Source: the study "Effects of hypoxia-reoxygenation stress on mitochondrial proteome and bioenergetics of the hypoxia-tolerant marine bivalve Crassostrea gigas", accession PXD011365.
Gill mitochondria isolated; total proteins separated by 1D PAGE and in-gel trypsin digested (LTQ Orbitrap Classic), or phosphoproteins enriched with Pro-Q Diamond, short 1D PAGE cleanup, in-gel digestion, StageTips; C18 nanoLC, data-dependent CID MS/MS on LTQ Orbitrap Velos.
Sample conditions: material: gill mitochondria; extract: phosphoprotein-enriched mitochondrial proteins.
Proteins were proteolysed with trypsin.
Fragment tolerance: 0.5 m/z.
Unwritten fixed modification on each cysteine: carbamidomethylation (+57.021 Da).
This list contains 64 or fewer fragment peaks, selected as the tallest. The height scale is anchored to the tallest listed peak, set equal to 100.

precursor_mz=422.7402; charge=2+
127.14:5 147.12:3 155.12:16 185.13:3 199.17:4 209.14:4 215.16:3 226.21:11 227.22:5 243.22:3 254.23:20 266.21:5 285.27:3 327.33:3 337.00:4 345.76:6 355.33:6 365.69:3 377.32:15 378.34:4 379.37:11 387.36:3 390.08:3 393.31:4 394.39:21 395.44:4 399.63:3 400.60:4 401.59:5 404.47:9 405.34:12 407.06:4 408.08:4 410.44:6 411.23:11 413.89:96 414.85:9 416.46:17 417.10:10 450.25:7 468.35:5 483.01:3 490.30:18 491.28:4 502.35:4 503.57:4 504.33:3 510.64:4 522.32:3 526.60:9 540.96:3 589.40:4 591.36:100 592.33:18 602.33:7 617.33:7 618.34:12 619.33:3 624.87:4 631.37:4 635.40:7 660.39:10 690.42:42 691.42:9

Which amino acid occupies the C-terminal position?
Lysine, K.

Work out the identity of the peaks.
- 147.12: y1+
- 377.32: y3+
- 490.30: y4+
- 591.36: y5+
- 690.42: y6+
- 394.39: y7++
- 155.12: b2+
- 254.23: b3+
- 355.33: b4+
- 468.35: b5+
- 450.25: b5-H2O+
- 127.14: a2+
- 226.21: a3+
- 413.89: precursor-H2O++
- 378.34: y3+ M+1
- 491.28: y4+ M+1
- 592.33: y5+ M+1
- 691.42: y6+ M+1

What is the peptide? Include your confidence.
{"GPVTITEK": 0.98}

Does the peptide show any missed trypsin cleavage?
Missed cleavages: none.

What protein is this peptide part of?
RNA (guanine-9-)-methyltransferase domain-containing protein 1 (CGI_10001835, K1PLQ2), residues 250 to 257 (other genes whose proteins hold it: 1).

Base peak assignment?
Identity of m/z 591.36: y5+ - the last 5 residues (TITEK), charge 1+.